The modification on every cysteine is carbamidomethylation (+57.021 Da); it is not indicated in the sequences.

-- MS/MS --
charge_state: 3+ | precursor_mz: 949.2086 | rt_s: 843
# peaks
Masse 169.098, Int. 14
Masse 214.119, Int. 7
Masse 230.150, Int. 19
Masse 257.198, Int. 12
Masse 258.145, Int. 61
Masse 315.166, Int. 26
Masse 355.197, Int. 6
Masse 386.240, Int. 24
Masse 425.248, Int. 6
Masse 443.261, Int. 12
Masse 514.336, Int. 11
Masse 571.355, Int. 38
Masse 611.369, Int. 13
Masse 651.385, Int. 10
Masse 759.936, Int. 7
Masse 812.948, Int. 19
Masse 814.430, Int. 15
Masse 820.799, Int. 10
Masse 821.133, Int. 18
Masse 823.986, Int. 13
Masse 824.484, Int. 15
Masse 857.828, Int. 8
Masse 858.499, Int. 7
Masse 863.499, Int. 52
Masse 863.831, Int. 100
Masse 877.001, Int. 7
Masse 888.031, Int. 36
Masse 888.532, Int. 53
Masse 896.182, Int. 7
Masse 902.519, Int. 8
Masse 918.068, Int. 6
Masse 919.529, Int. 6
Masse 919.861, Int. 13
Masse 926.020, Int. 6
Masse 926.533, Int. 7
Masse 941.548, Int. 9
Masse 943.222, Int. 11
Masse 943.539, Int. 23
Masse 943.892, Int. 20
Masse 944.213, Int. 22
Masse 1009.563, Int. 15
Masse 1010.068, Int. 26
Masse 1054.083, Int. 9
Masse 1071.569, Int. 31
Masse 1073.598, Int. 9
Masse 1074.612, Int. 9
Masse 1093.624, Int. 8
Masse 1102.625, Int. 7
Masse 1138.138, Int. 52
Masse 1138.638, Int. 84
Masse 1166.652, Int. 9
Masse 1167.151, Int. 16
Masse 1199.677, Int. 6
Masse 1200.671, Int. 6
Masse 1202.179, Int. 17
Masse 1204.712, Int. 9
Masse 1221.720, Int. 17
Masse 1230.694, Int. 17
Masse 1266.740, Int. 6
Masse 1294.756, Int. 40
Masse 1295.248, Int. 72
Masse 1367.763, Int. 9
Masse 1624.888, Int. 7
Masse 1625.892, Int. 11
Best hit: AAATKKPAPEKKPAEKKPTTEEKKPAA (near certain)
Elemental formula: C126H217N35O39
Calculated monoisotopic mass: 2844.6073 Da
Precursor error: -1.2 ppm
Bond coverage: 13 of 26
Protein's organism: Homo sapiens
Measured neutral mass: 2844.604 Da
Assigned peaks: 169.098 -> int. PA, 214.119 -> b(3), 230.150 -> int. TK, 257.198 -> int. KK, 258.145 -> y(3), 315.166 -> b(4), 355.197 -> int. PEK, 386.240 -> y(4), 425.248 -> b(5)-H2O, 443.261 -> b(5), 514.336 -> y(5), 571.355 -> b(6), 611.369 -> b(12)^2, 651.385 -> b(7)-NH3, 759.936 -> b(15)^2, 812.948 -> y(15)^2, 823.986 -> b(16)^2, 824.484 -> b(16)^2 isotope, 877.001 -> y(16)^2, 888.031 -> b(17)^2, 888.532 -> b(17)^2 isotope, 943.539 -> parent-NH3^3, 1054.083 -> y(19)^2, 1071.569 -> y(10), 1093.624 -> b(11), 1138.138 -> y(21)^2, 1138.638 -> y(21)^2 isotope, 1166.652 -> b(22)^2, 1167.151 -> b(22)^2 isotope, 1199.677 -> y(11), 1200.671 -> y(11) isotope, 1202.179 -> y(22)^2, 1204.712 -> b(12)-NH3, 1221.720 -> b(12), 1230.694 -> b(23)^2, 1294.756 -> b(24)^2, 1295.248 -> b(24)^2 isotope, 1624.888 -> y(15), 1625.892 -> y(15) isotope

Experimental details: Organism(s): Homo sapiens. Virotrap traps protein complexes inside HIV-1 GAG-based virus-like particles released from HEK293T cells, avoiding cell lysis. Particles were purified and analysed by LC-MS/MS for several GAG-bait fusions (A20 with and without TNF, FADD, MYD88, NEMO, RNF41, TANK) against 19 unrelated control experiments. Small-molecule targets were also trapped using a GAG-eDHFR bait with methotrexate-linked simvastatin, tamoxifen or reversine versus DMSO. The sample: strain: HEK293T; material: virus-like particles; genotype: GAG-unrelated bait (control). Acquired with HCD fragmentation.